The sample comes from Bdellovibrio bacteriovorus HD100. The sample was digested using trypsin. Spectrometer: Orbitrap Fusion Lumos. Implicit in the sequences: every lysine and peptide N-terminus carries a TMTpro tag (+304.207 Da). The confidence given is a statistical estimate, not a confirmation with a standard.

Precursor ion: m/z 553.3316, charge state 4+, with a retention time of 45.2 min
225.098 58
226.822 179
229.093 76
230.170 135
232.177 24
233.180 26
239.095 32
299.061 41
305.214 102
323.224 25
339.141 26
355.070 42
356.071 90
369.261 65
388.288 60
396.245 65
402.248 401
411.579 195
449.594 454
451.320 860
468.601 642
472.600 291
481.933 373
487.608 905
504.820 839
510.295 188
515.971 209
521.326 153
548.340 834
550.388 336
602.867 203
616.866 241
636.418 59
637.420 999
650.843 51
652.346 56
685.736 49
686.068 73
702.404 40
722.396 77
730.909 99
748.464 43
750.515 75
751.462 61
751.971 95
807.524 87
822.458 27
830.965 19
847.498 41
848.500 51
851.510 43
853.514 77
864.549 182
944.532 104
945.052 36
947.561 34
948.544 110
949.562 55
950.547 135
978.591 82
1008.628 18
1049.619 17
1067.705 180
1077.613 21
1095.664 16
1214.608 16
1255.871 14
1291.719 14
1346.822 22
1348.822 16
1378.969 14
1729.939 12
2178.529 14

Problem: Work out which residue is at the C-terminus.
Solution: K, that is, lysine.

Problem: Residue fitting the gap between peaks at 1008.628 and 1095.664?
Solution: A difference of 87.036 is observed; it matches serine (S), residue mass 87.032.

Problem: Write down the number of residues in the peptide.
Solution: Length: 13 residues.

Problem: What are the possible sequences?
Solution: KVGDSHNGGISVK
Reliability: 99%

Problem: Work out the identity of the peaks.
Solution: 225.098 = int(SH), 229.093 = int(NGG), 305.214 = cleaved tag, 339.141 = int(SHN), 369.261 = b1++, 411.579 = b6+++, 449.594 = b7+++, 451.320 = y1, 468.601 = b8+++, 487.608 = b9+++, 504.820 = b4++, 548.340 = b5++, 550.388 = y2, 616.866 = b6++, 637.420 = y3, 650.843 = y10-NH3++, 702.404 = b8++, 722.396 = b9-NH3++, 730.909 = b9++, 807.524 = y5, 822.458 = b11-NH3++, 830.965 = b11++, 864.549 = y6, 978.591 = y7, 1008.628 = b4, 1095.664 = b5

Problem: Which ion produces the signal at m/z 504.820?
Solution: The signal at m/z 504.820 corresponds to b4++, namely the first 4 residues (KVGD), charge 2+.